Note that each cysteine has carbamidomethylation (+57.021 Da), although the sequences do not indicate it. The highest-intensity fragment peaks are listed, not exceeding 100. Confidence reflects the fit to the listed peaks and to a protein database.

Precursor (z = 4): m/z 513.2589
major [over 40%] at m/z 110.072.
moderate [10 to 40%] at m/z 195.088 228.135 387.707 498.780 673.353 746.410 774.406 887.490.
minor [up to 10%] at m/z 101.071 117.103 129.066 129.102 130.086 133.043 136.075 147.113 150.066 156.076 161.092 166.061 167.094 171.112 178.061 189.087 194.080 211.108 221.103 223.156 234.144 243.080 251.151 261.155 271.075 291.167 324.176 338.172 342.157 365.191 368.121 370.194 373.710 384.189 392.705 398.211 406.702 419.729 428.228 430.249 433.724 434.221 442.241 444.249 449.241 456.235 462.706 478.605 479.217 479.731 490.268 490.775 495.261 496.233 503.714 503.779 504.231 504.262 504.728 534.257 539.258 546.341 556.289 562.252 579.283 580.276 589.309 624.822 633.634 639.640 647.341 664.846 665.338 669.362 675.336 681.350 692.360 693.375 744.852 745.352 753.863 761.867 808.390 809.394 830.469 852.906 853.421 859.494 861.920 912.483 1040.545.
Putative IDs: none found

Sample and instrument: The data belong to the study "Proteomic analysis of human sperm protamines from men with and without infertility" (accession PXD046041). The sample was prepared from Homo sapiens. Recorded for this sample: material: sperm; extract: acid-extracted protamines, gel bands of protamine 1 and 2. Enzyme: trypsin. Acquisition instrument: Orbitrap Fusion Lumos.